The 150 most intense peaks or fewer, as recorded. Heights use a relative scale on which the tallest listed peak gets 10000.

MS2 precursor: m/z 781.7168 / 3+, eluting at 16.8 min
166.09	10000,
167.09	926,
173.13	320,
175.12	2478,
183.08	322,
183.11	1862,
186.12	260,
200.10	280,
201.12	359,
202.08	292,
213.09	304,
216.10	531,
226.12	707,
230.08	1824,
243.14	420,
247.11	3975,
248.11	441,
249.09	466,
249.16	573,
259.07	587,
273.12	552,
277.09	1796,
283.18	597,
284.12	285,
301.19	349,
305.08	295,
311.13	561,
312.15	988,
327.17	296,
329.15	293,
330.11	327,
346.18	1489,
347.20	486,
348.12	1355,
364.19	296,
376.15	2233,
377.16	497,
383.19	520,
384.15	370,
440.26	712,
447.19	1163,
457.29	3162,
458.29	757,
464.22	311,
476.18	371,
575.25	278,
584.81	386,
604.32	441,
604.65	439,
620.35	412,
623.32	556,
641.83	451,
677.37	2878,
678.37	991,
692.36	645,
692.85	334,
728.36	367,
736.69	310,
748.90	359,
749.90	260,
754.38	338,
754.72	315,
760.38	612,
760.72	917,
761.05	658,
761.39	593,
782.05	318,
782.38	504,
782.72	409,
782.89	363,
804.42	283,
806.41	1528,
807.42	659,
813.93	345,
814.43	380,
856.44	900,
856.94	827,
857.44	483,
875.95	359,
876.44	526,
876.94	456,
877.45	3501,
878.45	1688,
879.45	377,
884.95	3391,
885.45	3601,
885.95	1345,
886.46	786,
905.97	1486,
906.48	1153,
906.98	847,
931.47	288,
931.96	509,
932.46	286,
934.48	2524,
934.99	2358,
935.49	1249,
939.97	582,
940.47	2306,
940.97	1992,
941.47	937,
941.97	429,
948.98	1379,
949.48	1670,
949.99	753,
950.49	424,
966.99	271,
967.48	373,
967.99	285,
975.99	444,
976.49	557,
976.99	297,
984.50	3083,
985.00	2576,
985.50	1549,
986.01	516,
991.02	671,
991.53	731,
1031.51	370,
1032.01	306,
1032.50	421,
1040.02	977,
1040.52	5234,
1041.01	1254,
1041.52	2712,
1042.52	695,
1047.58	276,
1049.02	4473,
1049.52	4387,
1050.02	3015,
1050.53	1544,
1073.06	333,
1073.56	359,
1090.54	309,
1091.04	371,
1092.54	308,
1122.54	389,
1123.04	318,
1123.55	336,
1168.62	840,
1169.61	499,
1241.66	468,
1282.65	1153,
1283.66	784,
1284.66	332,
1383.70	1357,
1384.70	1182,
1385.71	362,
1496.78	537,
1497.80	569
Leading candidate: VM[+15.9949]EAQGSQLTNKYAEGYPGKR (0.99)
Calculated mass: 2342.1325 Da
Matched intensity: 72%
Bond coverage: 17 of 20
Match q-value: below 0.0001
Source protein: Serine hydroxymethyltransferase (glyA, B6EHX0)
Residues: 43-63
Taxon: Aliivibrio salmonicida
Precursor neutral mass: 2342.129 Da
Explained peaks: y1 (175.12); b2-CH4SO (183.11); int. GK (186.12); int. AQ (200.10); int. SQ (216.10); int. NK (243.14); b2 (247.11); b2 isotope (248.11); int. M[+15.9949]E-CO (249.09); int. M[+15.9949]E-H2O (259.07); int. QGS (273.12); int. M[+15.9949]E (277.09); int. PGK (283.18); int. EAQ-H2O (311.13); b3-CH4SO (312.15); int. EAQ (329.15); int. M[+15.9949]EA-H2O (330.11); int. M[+15.9949]EA (348.12); b3 (376.15); b3 isotope (377.16); b4-CH4SO (383.19); y4-NH3 (440.26); b4 (447.19); y4 (457.29); y4 isotope (458.29); int. M[+15.9949]EAQ (476.18); b5 (575.25); y10 2+ (584.81); y5 (620.35); y11 2+ (641.83); y6 (677.37); y6 isotope (678.37); y12 2+ (692.36); y12 2+ isotope (692.85); y13 2+ (748.90); p-CH4SO 3+ (760.38); p-CH4SO 3+ isotope (760.72); p-CH4SO 3+ 2nd isotope (761.05); p-CH4SO 3+ 3rd isotope (761.39); y14-NH3 2+ (804.42); y7 (806.41); y7 isotope (807.42); y15 2+ (856.44); y15 2+ isotope (856.94); y15 2+ 2nd isotope (857.44); y16-H2O 2+ (875.95); y16-NH3 2+ (876.44); y16-NH3 2+ isotope (876.94); y8 (877.45); y8 isotope (878.45); y8 2nd isotope (879.45); y16 2+ (884.95); y16 2+ isotope (885.45); y16 2+ 2nd isotope (885.95); y16 2+ 3rd isotope (886.46); y17-H2O 2+ (939.97); y17-NH3 2+ (940.47); y17-NH3 2+ isotope (940.97); y17-NH3 2+ 2nd isotope (941.47); y17-NH3 2+ 3rd isotope (941.97); y17 2+ (948.98); y17 2+ isotope (949.48); y17 2+ 2nd isotope (949.99); y17 2+ 3rd isotope (950.49); y18-NH3 2+ (975.99); y18-NH3 2+ isotope (976.49); y18-NH3 2+ 2nd isotope (976.99); y18 2+ (984.50); y18 2+ isotope (985.00); y18 2+ 2nd isotope (985.50); y18 2+ 3rd isotope (986.01); y19-H2O 2+ (1040.02); y9 (1040.52); y9 isotope (1041.52); y9 2nd isotope (1042.52); y19 2+ (1049.02); y19 2+ isotope (1049.52); y19 2+ 2nd isotope (1050.02); y19 2+ 3rd isotope (1050.53); y20-CH4SO 2+ (1090.54); y20-CH4SO 2+ isotope (1091.04); y20 2+ (1122.54); y20 2+ isotope (1123.04); y20 2+ 2nd isotope (1123.55); y10 (1168.62); y10 isotope (1169.61); y11 (1282.65); y11 isotope (1283.66); y11 2nd isotope (1284.66); y12 (1383.70); y12 isotope (1384.70); y12 2nd isotope (1385.71); y13 (1496.78); y13 isotope (1497.80)

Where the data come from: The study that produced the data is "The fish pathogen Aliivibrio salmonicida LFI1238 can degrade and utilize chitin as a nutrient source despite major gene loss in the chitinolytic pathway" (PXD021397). The biological source of the sample is Aliivibrio salmonicida LFI1238. Experimental condition: strain: LFI1238; medium: minimal medium with 1% beta-chitin as sole carbon source; time: mid-exponential phase. The enzyme used for digestion was trypsin. How were the spectra acquired? On Q Exactive, using HCD.